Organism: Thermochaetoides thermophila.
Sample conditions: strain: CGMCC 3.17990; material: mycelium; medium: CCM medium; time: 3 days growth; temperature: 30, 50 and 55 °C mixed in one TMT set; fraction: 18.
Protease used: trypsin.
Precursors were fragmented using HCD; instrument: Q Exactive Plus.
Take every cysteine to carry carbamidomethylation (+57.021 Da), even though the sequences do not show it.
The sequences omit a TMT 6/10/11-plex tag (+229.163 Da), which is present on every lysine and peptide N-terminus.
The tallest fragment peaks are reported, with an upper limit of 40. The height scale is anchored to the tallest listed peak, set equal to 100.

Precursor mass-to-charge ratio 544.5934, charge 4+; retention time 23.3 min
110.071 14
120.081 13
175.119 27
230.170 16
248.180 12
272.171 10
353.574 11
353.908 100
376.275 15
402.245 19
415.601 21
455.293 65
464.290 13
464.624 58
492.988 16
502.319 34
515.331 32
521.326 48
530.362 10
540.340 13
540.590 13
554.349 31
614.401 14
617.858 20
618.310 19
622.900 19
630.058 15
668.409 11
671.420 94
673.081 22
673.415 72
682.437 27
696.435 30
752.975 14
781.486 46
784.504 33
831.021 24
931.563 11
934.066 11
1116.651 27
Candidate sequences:
* KKDQGFLGVINIR (0.99)
Monoisotopic mass: 2174.3508 Da
Precursor mass error: -2.9 ppm
Bonds covered: 9 of 12
Organism: Chaetomium thermophilum
Neutral mass: 2174.344 Da
Ions assigned: 120.081 imm(F), 175.119 y1, 230.170 cleaved tag, 353.908 b3^3, 402.245 y3, 415.601 b5^3, 464.624 b6^3, 502.319 b7^3, 515.331 y4, 521.326 b8^3, 530.362 b3^2, 540.340 precursor-NH3^4, 540.590 precursor-NH3^4 isotope, 554.349 b9^3, 614.401 y5, 622.900 b5^2, 630.058 b11^3, 671.420 y6, 696.435 b6^2, 752.975 b7^2, 781.486 b8^2, 784.504 y7, 831.021 b9^2, 931.563 y8, 1116.651 y10